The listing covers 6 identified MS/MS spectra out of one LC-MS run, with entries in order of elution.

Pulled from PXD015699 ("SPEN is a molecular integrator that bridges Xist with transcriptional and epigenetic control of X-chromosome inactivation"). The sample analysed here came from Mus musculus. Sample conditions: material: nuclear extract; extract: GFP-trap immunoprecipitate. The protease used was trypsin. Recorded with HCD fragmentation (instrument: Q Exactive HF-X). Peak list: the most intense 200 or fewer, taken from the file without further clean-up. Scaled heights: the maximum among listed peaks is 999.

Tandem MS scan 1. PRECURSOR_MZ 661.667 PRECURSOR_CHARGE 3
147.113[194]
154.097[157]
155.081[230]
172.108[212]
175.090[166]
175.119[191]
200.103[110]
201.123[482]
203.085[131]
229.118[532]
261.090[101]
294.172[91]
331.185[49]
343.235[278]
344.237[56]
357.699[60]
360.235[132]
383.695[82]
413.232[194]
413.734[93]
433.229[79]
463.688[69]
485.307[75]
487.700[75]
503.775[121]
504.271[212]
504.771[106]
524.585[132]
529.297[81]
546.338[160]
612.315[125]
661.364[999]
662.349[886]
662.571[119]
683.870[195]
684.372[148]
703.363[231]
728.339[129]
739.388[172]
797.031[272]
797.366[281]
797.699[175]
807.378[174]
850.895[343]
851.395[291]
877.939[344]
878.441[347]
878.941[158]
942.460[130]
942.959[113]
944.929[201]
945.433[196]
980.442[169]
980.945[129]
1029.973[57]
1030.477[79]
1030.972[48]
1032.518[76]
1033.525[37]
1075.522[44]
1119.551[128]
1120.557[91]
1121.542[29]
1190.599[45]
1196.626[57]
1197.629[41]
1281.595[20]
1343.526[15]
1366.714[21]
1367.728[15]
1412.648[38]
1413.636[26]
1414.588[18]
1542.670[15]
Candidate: VEMEQGLSKETHEAAPVK, 90%
Modified residues: none; Elemental formula: C84H139N23O30S; Organism: Mus musculus
Marked peaks:
mz,ion
147.113,y1
343.235,y3
485.307,y5
1196.626,y11
683.870,y13²⁺
877.939,y16²⁺
942.460,y17²⁺
229.118,b2
739.388,y14-NH3²⁺
201.123,a2
344.237,y3 isotope
684.372,y13²⁺ isotope
878.441,y16²⁺ isotope
878.941,y16²⁺ 2nd isotope
942.959,y17²⁺ isotope
1197.629,y11 isotope
Probably mixed in: MASSELSSGPVEK [z=2] - b2 203.085, y5 529.297, y7 703.363, y10 1032.518, y11 1119.551

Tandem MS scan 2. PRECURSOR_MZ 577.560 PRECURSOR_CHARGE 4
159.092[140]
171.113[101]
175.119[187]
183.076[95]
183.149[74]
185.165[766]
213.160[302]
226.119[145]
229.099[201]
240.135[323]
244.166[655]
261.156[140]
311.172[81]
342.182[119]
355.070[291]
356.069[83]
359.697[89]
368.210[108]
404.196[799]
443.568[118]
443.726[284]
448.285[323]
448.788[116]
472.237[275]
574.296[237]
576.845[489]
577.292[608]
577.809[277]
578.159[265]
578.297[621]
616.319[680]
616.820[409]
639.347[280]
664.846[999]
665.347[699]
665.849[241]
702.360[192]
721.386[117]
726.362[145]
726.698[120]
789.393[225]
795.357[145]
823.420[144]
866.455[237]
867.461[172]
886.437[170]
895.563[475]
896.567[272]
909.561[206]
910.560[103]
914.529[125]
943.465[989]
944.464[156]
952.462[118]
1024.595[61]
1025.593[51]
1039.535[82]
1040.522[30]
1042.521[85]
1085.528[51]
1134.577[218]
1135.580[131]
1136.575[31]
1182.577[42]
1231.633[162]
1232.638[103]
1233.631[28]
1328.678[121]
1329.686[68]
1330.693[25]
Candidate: LKNPNAPMLPPPKNKEDFEK, 90%
Modified residues: none; Elemental formula: C104H167N27O30S; Organism: Mus musculus
Marked peaks:
mz,ion
1134.577,y9
1231.633,y10
616.319,y10²⁺
1328.678,y11
664.846,y11²⁺
443.568,y11³⁺
721.386,y12²⁺
368.210,b7²⁺
866.455,b8
311.172,b6-NH3²⁺
359.697,b7-NH3²⁺
342.182,internal PML
616.820,y10²⁺ isotope
665.347,y11²⁺ isotope
665.849,y11²⁺ 2nd isotope
867.461,b8 isotope
1135.580,y9 isotope
1136.575,y9 2nd isotope
1232.638,y10 isotope
1233.631,y10 2nd isotope
1329.686,y11 isotope
1330.693,y11 2nd isotope

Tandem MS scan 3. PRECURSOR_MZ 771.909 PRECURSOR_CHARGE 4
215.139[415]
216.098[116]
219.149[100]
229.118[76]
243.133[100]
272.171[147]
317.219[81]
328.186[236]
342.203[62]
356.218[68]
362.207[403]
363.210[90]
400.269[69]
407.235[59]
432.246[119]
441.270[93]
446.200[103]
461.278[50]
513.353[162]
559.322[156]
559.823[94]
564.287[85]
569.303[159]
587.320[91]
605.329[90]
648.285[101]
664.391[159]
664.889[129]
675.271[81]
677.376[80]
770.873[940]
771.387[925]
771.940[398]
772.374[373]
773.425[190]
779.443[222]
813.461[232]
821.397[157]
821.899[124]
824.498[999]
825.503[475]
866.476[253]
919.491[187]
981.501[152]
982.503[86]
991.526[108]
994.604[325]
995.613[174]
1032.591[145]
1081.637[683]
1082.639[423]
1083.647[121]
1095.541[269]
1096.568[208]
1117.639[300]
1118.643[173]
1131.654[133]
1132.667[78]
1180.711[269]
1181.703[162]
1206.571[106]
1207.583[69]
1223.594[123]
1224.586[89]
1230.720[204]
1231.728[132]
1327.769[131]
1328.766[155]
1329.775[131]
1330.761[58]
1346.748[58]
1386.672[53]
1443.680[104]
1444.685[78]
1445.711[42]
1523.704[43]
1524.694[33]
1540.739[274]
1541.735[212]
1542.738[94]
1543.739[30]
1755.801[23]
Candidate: VVELLLQHNALVNTPGYQNDSPLHDAVK, 99%
Modified residues: none; Elemental formula: C137H218N38O43; Organism: Mus musculus
Marked peaks:
mz,ion
317.219,y3
432.246,y4
569.303,y5
779.443,y7
866.476,y8
981.501,y9
1095.541,y10
1223.594,y11
1386.672,y12
1443.680,y13
1540.739,y14
821.397,y15²⁺
328.186,b3
441.270,b4
1117.639,b10
559.322,b10²⁺
1230.720,b11
1206.571,y11-NH3
1523.704,y14-NH3
342.203,internal VEL
356.218,internal ELL
446.200,internal PGYQ
675.271,internal PGYQND
559.823,b10²⁺ isotope
821.899,y15²⁺ isotope
982.503,y9 isotope
1118.643,b10 isotope
1207.583,y11-NH3 isotope
1231.728,b11 isotope
1444.685,y13 isotope
1541.735,y14 isotope
1542.738,y14 2nd isotope
1543.739,y14 3rd isotope
Probably mixed in: TLFVSGLPVDIKPR [z=2] - b2 215.139, y2 272.171, b3 362.207, y3 400.269, b4 461.278, y4 513.353, b6 605.329, y7 824.498, y9 994.604, y10 1081.637, y11 1180.711, y12 1327.769

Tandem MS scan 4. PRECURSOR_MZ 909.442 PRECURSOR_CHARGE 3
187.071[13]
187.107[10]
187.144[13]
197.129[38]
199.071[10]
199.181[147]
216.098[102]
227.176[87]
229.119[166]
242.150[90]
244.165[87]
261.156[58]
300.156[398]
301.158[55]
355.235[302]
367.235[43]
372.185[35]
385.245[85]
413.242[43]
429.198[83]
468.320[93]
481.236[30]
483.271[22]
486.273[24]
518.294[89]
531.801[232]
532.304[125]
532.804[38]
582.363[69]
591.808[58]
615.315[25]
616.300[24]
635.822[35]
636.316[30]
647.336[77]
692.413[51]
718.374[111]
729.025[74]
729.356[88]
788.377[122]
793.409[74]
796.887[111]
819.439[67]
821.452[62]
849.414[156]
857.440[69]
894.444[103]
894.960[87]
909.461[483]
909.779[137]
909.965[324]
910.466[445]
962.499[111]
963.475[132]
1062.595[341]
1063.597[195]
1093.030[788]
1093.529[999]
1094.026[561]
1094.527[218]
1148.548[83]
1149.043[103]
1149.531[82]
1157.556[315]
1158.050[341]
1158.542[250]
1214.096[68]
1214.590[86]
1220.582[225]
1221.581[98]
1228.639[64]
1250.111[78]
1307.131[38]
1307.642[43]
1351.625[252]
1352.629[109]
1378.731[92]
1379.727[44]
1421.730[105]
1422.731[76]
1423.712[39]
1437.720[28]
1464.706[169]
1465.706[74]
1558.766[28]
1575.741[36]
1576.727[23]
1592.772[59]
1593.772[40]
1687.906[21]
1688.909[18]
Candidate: LDAIEPYHSDRSNPYFEYLQIR, 90%
Modified residues: none; Elemental formula: C124H180N32O38; Organism: Mus musculus
Marked peaks:
mz,ion
692.413,y5
821.452,y6
1228.639,y9
793.409,y12²⁺
894.444,y14²⁺
1093.030,y17²⁺
1157.556,y18²⁺
1214.096,y19²⁺
1307.131,y21²⁺
229.119,b2
300.156,b3
413.242,b4
1148.548,y18-H2O²⁺
385.245,a4
429.198,internal DAIE
301.158,b3 isotope
1093.529,y17²⁺ isotope
1094.026,y17²⁺ 2nd isotope
1094.527,y17²⁺ 3rd isotope
1149.043,y18-H2O²⁺ isotope
1158.050,y18²⁺ isotope
1158.542,y18²⁺ 2nd isotope
1214.590,y19²⁺ isotope
1307.642,y21²⁺ isotope
Probably mixed in: LIQLMEEIMAEKENK [z=2] - b2 227.176, y2 261.156, b3 355.235, b4 468.320, y4 518.294, y5 647.336, y6 718.374, y7 849.414, y8 962.499, y10 1220.582, y11 1351.625, y12 1464.706, y13 1592.772

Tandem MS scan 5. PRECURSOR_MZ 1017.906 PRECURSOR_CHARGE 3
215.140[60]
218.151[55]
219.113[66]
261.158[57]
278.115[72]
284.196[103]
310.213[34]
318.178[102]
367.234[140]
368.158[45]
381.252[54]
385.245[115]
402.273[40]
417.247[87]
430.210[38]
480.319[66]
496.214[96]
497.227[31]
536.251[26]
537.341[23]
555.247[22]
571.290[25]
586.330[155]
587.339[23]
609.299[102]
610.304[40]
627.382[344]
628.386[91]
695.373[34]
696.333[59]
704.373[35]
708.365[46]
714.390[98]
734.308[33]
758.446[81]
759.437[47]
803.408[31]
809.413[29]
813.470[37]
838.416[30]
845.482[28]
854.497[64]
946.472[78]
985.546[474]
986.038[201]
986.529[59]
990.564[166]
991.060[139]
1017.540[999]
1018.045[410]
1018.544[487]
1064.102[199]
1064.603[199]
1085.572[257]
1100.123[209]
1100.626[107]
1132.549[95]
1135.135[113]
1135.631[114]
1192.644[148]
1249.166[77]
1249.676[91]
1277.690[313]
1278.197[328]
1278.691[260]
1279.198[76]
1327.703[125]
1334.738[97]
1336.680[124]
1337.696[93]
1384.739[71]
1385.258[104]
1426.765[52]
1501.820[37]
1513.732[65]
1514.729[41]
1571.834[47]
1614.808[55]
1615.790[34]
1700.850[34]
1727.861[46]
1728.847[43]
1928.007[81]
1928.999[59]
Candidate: ALVTLGNNAAFSTNQAIIRELGGIPIVGNK, 90%
Modified residues: none; Elemental formula: C135H227N39O41; Organism: Mus musculus
Marked peaks:
mz,ion
261.158,y2
318.178,y3
417.247,y4
627.382,y6
854.497,y9
990.564,y19²⁺
1064.102,y20²⁺
1135.135,y22²⁺
1249.166,y24²⁺
1277.690,y25²⁺
1384.739,y27²⁺
284.196,b3
385.245,b4
367.234,b4-H2O
480.319,b5-H2O
537.341,b6-H2O
310.213,internal PIV
381.252,internal GIPI
628.386,y6 isotope
991.060,y19²⁺ isotope
1064.603,y20²⁺ isotope
1135.631,y22²⁺ isotope
1249.676,y24²⁺ isotope
1278.197,y25²⁺ isotope
1278.691,y25²⁺ 2nd isotope
1279.198,y25²⁺ 3rd isotope

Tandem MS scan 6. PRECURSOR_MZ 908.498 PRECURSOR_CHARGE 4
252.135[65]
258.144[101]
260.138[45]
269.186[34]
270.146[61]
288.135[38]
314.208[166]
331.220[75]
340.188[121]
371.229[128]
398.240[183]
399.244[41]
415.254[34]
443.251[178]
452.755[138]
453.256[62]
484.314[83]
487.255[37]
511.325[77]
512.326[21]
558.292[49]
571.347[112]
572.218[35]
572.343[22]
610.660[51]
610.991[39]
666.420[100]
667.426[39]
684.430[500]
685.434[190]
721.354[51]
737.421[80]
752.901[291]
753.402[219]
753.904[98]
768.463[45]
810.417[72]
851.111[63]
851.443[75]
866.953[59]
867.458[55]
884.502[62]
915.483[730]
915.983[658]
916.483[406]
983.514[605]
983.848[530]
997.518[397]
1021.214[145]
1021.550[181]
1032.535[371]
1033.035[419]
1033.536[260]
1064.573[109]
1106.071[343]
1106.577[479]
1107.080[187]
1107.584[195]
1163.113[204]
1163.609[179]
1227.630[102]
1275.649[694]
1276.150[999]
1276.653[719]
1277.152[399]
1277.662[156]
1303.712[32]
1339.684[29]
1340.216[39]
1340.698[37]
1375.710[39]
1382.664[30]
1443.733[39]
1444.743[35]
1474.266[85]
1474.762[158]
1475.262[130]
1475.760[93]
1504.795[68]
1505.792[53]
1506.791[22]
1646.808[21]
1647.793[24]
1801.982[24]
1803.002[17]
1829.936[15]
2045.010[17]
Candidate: SLIEKIPTAKPELFAYPLDWSIVDSILMERR, 90%
Modified residues: none; Elemental formula: C168H268N40O47S; Organism: Mus musculus
Marked peaks:
mz,ion
331.220,y2
452.755,y7²⁺
1504.795,y12
752.901,y12²⁺
810.417,y13²⁺
866.953,y14²⁺
1829.936,y15
915.483,y15²⁺
610.660,y15³⁺
1032.535,y17²⁺
1106.071,y18²⁺
1275.649,y21²⁺
1339.684,y22²⁺
1474.266,y25²⁺
314.208,b3
443.251,b4
571.347,b5
684.430,b6
1801.982,b16
666.420,b6-H2O
415.254,a4
252.135,internal PTA-H2O
258.144,internal EK
270.146,internal PTA
340.188,internal PEL
371.229,internal IEK
398.240,internal PTAK
484.314,internal LIEK
487.255,internal PELF
558.292,internal PELFA
721.354,internal PELFAY
399.244,internal PTAK isotope
453.256,y7²⁺ isotope
610.991,y15³⁺ isotope
667.426,b6-H2O isotope
685.434,b6 isotope
753.402,y12²⁺ isotope
753.904,y12²⁺ 2nd isotope
867.458,y14²⁺ isotope
915.983,y15²⁺ isotope
916.483,y15²⁺ 2nd isotope
1033.035,y17²⁺ isotope
1033.536,y17²⁺ 2nd isotope
1106.577,y18²⁺ isotope
1107.080,y18²⁺ 2nd isotope
1107.584,y18²⁺ 3rd isotope
1276.150,y21²⁺ isotope
1276.653,y21²⁺ 2nd isotope
1277.152,y21²⁺ 3rd isotope
1474.762,y25²⁺ isotope
1475.262,y25²⁺ 2nd isotope
1475.760,y25²⁺ 3rd isotope
1505.792,y12 isotope
1506.791,y12 2nd isotope